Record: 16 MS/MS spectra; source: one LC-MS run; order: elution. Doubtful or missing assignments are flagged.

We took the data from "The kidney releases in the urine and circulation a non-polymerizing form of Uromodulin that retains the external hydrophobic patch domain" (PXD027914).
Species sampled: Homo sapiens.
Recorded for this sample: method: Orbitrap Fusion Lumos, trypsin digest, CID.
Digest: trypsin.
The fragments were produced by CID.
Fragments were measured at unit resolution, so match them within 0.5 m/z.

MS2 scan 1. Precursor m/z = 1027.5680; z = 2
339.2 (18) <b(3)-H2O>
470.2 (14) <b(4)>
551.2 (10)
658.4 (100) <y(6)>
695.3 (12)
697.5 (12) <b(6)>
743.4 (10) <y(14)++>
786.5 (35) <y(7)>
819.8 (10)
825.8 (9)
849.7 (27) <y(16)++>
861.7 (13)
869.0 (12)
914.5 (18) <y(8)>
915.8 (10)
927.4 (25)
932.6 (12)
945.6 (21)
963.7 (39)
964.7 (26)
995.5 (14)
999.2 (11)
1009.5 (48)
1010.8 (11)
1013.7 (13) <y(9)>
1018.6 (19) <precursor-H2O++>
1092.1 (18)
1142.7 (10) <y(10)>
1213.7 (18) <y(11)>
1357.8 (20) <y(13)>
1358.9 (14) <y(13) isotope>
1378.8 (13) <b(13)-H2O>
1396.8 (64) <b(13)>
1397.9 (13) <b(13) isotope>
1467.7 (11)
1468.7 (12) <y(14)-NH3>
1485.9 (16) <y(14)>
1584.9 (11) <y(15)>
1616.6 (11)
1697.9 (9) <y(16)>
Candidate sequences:
1. EVQLVQSGAEVKKPGESLR, 0.99
Bond coverage: 10 of 18
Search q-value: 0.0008
Protein's organism: Homo sapiens
Peptide ends: one end was not made by the enzyme

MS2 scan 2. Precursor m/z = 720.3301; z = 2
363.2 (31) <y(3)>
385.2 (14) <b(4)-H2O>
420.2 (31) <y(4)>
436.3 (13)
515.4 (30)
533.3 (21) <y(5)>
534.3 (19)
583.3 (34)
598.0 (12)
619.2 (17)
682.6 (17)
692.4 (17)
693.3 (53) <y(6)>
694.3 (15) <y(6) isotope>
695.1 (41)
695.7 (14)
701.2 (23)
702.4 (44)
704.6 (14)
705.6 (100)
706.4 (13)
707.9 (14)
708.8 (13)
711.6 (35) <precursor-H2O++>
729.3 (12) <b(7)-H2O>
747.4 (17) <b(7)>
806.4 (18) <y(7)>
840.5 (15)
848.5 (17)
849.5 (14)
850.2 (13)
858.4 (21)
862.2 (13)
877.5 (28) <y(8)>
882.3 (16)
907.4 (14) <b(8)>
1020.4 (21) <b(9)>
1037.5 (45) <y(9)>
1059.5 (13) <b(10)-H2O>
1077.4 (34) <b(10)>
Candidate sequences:
1. N[Deamidated]SSLC[Carbamidomethyl]ALC[Carbamidomethyl]IGSEK, 0.98
Bond coverage: 7 of 12
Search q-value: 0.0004
Protein's organism: Bos taurus

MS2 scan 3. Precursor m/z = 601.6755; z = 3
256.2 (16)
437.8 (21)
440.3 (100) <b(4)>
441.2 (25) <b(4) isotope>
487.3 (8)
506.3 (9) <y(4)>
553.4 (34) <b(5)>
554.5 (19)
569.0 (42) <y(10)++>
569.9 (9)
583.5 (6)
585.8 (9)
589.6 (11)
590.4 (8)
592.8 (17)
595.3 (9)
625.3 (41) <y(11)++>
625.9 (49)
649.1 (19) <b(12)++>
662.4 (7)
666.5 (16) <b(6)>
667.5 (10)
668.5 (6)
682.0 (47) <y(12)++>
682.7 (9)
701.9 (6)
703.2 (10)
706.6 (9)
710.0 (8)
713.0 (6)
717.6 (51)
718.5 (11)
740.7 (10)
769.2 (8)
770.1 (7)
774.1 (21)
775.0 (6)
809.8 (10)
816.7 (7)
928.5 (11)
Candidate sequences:
1. QLPTLILFQGGKEAMR as its M+1 isotope, 0.55

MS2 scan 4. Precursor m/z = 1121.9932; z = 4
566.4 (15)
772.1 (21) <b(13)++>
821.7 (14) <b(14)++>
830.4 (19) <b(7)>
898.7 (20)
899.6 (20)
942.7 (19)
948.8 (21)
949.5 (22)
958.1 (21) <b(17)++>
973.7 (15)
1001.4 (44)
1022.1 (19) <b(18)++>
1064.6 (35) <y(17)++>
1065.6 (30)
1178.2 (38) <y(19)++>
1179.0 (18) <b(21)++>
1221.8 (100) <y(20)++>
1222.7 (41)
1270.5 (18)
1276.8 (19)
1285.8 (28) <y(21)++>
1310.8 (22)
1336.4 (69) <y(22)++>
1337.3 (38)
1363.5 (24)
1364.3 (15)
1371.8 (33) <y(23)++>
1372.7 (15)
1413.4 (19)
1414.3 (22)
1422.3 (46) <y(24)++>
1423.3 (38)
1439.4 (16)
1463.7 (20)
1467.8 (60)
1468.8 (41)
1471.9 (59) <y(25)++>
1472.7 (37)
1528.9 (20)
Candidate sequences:
1. KC[Carbamidomethyl]DPTEVELDNQIVTATQSNIC[Carbamidomethyl]DEDSATETC[Carbamidomethyl]YTYDRNK as its M+1 isotope, 0.35
2. KC[Carbamidomethyl]DPTEVELDNQIVTATQSN[Deamidated]IC[Carbamidomethyl]DEDSATETC[Carbamidomethyl]YTYDRNK, 0.10
3. KC[Carbamidomethyl]DPTEVELDNQIVTATQSNIC[Carbamidomethyl]DEDSATETC[Carbamidomethyl]YTYDRN[Deamidated]K, 0.05

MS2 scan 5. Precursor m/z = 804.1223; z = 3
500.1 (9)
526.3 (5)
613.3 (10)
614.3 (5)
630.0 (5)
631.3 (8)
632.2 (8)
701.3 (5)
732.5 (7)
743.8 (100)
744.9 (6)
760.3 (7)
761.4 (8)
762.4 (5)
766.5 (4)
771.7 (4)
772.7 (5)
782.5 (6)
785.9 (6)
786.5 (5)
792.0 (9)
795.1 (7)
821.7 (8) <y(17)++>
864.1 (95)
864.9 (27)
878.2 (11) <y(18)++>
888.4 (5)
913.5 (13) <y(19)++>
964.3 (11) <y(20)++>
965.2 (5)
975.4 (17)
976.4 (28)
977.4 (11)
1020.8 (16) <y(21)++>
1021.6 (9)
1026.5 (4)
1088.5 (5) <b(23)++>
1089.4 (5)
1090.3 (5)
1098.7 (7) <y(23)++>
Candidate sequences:
1. VNGVLTALPVSVADGRISVAQGASK as its M+1 isotope, 0.70
2. VN[Deamidated]GVLTALPVSVADGRISVAQGASK, 0.20
The extra dalton could be deamidation or an isotope peak.
Protein's organism: Homo sapiens

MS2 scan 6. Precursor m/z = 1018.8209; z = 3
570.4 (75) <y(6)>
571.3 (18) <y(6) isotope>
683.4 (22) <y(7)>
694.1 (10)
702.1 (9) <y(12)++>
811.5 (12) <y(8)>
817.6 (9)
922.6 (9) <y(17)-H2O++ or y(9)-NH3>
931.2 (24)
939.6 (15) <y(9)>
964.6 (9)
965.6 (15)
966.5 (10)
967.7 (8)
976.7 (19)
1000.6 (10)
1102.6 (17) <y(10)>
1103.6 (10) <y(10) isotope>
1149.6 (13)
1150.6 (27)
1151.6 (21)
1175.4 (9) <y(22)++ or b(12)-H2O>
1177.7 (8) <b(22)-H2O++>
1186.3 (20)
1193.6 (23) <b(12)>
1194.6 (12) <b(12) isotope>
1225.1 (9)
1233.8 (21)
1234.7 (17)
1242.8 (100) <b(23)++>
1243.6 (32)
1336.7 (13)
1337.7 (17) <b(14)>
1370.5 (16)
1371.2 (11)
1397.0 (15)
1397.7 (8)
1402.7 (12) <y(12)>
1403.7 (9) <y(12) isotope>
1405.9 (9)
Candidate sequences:
1. VTISC[Carbamidomethyl]SGSSSNIGSN[Deamidated]TVNWYQQLPGTAPK, 0.30
2. VTISC[Carbamidomethyl]SGSSSN[Deamidated]IGSNTVNWYQQLPGTAPK, 0.25
3. VTISC[Carbamidomethyl]SGSSSNIGSNTVN[Deamidated]WYQQLPGTAPK, 0.20
The doubt is over which residue is modified.

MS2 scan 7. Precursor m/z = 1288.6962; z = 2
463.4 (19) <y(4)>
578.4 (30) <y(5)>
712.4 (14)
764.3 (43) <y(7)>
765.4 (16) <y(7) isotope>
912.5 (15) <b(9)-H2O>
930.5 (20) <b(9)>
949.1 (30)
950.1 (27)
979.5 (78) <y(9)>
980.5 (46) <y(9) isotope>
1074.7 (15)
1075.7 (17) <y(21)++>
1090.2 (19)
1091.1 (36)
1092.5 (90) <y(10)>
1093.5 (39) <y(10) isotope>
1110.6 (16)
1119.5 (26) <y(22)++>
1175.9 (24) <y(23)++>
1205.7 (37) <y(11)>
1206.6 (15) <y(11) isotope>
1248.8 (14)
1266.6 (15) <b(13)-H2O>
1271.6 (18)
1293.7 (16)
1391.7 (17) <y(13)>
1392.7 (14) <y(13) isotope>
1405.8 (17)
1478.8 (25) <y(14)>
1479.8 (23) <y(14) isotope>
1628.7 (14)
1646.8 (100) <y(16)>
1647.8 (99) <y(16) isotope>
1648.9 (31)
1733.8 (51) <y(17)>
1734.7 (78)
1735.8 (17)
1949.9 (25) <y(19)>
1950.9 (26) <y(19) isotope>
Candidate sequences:
1. LLISSLSESPASVSILSQADN[Deamidated]TSKK, 0.95
Bond coverage: 14 of 24
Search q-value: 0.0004
Protein's organism: Homo sapiens

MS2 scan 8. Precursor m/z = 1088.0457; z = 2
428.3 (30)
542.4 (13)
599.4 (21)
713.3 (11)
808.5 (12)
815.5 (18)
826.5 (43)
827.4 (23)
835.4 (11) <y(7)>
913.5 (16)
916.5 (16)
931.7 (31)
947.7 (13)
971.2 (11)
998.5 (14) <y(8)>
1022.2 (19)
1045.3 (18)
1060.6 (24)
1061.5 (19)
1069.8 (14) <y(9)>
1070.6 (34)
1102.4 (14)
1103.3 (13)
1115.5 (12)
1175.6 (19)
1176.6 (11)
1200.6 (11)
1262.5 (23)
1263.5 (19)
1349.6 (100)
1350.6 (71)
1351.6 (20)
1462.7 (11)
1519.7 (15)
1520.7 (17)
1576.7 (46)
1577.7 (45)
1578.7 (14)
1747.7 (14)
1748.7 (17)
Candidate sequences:
1. VTITADKSTSTAYMELSSLR as its M+1 isotope, 0.60

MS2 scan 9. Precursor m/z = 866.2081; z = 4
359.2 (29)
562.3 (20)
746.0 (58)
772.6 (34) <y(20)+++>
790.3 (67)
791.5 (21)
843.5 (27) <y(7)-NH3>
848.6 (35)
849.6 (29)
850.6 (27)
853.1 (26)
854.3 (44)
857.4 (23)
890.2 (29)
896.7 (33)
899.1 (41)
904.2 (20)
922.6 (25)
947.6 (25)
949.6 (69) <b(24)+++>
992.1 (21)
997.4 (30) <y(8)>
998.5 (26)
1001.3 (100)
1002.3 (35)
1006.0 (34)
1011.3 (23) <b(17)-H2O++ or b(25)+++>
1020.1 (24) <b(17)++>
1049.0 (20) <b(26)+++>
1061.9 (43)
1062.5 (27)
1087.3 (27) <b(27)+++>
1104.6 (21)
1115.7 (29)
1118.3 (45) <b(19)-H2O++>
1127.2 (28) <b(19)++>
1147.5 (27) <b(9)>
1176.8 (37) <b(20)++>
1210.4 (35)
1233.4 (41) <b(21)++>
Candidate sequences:
1. TKPREEQYN[Deamidated]STYRVVSVLTVLHQDWLNGK, 0.30
2. TKPREEQ[Deamidated]YNSTYRVVSVLTVLHQDWLNGK, 0.15
3. TKPREEQYNSTYRVVSVLTVLHQDWLNGK as its M+1 isotope, 0.10

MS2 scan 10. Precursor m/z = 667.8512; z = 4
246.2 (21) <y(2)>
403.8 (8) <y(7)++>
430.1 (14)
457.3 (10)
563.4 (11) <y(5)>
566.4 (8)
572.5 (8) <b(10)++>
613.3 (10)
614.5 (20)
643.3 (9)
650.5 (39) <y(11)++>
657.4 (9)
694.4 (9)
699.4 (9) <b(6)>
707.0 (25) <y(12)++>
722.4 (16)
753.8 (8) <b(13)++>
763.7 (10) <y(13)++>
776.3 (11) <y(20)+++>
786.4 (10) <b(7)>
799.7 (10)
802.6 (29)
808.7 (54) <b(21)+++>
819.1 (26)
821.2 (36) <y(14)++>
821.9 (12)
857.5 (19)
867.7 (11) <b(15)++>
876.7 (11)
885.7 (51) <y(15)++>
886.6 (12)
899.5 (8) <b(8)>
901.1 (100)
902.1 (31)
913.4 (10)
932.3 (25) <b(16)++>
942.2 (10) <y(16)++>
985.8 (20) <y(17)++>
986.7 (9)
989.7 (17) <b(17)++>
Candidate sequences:
1. VDKDLQSLEDILHQVEN[Deamidated]KTSEVK, 0.60
2. VDKDLQSLEDILHQ[Deamidated]VENKTSEVK, 0.35
The doubt is over which residue is modified.
Protein's organism: Homo sapiens

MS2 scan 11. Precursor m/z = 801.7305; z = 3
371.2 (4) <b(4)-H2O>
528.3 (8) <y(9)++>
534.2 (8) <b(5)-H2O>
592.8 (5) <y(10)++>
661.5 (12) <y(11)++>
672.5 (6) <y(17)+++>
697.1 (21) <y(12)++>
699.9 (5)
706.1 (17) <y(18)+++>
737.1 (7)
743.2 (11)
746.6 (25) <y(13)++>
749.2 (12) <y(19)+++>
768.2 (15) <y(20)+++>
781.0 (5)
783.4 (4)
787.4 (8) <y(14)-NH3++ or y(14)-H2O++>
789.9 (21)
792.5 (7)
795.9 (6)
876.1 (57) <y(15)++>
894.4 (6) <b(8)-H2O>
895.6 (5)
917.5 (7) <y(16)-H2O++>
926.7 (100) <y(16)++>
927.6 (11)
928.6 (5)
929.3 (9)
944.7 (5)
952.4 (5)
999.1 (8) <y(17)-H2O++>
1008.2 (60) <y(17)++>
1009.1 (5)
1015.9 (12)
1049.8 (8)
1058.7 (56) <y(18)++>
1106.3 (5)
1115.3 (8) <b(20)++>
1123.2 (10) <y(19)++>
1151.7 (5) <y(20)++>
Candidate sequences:
1. TGETYTC[Carbamidomethyl]VVAHEALPNRVTER, 0.99
Bond coverage: 12 of 20
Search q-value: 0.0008
Protein's organism: Homo sapiens
Peptide ends: one end was not made by the enzyme

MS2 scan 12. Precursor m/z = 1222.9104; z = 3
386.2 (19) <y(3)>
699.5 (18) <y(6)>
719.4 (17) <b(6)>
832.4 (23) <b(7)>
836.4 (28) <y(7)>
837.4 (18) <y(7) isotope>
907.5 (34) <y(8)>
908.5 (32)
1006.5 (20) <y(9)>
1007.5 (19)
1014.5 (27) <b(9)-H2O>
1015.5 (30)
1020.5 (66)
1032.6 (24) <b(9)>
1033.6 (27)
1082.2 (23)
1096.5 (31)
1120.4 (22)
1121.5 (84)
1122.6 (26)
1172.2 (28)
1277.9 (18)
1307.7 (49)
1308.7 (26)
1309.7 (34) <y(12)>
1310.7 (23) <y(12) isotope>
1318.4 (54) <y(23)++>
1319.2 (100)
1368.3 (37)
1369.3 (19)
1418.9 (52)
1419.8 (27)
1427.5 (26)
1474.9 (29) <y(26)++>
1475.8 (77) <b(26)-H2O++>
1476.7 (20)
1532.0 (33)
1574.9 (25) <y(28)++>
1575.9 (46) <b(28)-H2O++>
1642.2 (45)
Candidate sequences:
1. YFAHSILTVSEEEWNTGETYTCVVAHEALPNR, 0.90
Bond coverage: 10 of 31
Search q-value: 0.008
Protein's organism: Homo sapiens

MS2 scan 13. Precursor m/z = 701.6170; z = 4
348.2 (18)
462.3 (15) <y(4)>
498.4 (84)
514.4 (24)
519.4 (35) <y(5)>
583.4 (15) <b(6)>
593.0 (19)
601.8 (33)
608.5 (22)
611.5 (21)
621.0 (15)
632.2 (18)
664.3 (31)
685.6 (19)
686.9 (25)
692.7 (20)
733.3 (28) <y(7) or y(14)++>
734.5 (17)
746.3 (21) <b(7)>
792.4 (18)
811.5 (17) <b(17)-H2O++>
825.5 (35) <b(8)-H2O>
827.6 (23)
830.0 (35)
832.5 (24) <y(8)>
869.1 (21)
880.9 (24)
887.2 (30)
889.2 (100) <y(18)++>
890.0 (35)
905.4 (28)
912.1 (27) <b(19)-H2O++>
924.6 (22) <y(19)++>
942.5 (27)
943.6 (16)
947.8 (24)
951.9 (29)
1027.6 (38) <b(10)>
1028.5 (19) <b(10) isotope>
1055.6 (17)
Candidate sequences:
1. TTPPSVYPLAPGSAAQTNSMVTLGCLVK, 0.90
Bond coverage: 7 of 27
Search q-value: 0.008

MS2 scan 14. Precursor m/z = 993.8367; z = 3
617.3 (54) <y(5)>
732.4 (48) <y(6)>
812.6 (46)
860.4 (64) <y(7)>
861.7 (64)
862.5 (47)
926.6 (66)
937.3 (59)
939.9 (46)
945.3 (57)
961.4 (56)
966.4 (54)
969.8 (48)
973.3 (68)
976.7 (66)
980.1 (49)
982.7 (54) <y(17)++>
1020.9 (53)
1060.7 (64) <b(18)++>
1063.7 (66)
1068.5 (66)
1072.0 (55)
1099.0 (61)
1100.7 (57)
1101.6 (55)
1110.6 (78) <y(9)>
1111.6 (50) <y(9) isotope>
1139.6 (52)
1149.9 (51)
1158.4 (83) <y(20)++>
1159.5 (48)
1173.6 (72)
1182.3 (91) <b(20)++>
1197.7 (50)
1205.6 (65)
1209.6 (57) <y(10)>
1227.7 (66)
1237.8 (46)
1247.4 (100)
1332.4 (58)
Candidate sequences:
1. EEQYN[Deamidated]STYRVVSVLTVLHQDWLNGK, 0.45
2. EEQ[Deamidated]YNSTYRVVSVLTVLHQDWLNGK, 0.25
The doubt is over which residue is modified.

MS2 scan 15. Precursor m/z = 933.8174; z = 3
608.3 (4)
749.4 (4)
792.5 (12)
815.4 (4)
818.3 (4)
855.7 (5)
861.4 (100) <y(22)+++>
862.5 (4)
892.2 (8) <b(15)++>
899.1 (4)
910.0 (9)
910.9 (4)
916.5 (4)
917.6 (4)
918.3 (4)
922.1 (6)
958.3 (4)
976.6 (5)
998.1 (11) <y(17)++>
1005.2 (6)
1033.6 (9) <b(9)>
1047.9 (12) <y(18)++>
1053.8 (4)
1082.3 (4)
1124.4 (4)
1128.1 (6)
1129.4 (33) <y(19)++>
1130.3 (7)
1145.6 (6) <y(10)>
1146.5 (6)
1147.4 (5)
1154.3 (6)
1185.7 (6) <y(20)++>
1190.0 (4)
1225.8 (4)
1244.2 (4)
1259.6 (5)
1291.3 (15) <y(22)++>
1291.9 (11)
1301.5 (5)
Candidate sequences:
1. FAPNIYVLDYLN[Deamidated]ETQQLTAELKSK, 0.40
2. FAPNIYVLDYLNETQ[Deamidated]QLTAELKSK, 0.20
3. FAPNIYVLDYLNETQQ[Deamidated]LTAELKSK, 0.20
The doubt is over which residue is modified.

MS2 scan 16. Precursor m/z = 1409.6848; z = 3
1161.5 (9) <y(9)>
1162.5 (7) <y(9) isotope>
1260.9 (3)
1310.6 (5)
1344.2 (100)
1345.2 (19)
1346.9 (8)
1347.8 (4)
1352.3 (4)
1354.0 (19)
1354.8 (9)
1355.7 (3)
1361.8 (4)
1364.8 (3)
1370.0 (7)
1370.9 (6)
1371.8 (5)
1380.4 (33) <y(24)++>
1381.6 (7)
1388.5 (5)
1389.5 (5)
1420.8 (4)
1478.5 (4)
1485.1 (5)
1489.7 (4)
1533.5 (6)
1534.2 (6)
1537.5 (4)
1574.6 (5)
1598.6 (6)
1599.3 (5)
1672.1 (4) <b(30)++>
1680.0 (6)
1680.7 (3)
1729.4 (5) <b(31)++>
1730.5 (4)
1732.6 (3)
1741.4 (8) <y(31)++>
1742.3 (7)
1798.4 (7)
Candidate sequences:
1. LGEFWLGNDN[Deamidated]IHALTAQGTSELRVDLVDFEDNYQFAK, 0.15
2. LGEFWLGNDNIHALTAQGTSELRVDLVDFEDN[Deamidated]YQFAK, 0.15
3. LGEFWLGNDNIHALTAQGTSELRVDLVDFEDNYQ[Deamidated]FAK, 0.10
4. LGEFWLGNDNIHALTAQ[Deamidated]GTSELRVDLVDFEDNYQFAK, 0.10
The doubt is over which residue is modified.